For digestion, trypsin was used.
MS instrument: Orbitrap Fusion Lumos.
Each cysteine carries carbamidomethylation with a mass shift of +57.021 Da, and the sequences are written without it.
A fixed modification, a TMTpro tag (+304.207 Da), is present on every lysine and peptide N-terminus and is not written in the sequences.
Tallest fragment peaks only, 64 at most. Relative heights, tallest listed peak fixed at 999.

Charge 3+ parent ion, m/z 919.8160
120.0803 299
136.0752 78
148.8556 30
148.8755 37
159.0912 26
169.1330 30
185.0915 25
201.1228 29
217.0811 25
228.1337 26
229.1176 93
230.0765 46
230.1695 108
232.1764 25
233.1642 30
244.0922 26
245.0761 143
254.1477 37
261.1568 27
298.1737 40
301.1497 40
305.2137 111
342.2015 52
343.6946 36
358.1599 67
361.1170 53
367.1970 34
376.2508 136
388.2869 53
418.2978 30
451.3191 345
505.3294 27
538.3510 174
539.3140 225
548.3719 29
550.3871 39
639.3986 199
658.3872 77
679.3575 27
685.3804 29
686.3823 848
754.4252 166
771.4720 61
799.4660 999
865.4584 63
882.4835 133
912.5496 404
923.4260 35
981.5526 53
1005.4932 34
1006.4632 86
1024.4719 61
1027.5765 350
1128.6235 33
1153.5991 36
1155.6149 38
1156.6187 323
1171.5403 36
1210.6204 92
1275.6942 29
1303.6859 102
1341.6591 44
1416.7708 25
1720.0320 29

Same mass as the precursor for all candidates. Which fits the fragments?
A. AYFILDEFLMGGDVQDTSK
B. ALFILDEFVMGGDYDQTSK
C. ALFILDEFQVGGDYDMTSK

Choice A, AYFILDEFLMGGDVQDTSK. Number of matched b and y ions: 18 for A, 5 for B and 4 for C.

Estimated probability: 99%
Ion assignments: F immonium = 120.0803, Y immonium = 136.0752, int. LD-CO = 201.1228, int. DT = 217.0811, int. VQ = 228.1337, int. LD = 229.1176, int. GGD = 230.0765, int. FI-CO = 233.1642, int. QD = 244.0922, int. DE = 245.0761, int. FI = 261.1568, whole tag = 305.2137, int. ILD = 342.2015, int. LDE = 358.1599, int. MGGD = 361.1170, b1+ = 376.2508, y1+ = 451.3191, y2+ = 538.3510, b2+ = 539.3140, y3+ = 639.3986, a3+ = 658.3872, b3+ = 686.3823, y4+ = 754.4252, a4+ = 771.4720, b4+ = 799.4660, y5-NH3+ = 865.4584, y5+ = 882.4835, b5+ = 912.5496, y6+ = 981.5526, b6+ = 1027.5765, a7+ = 1128.6235, y8+ = 1153.5991, b7+ = 1156.6187, y9+ = 1210.6204, a8+ = 1275.6942, b8+ = 1303.6859, y10+ = 1341.6591, b9+ = 1416.7708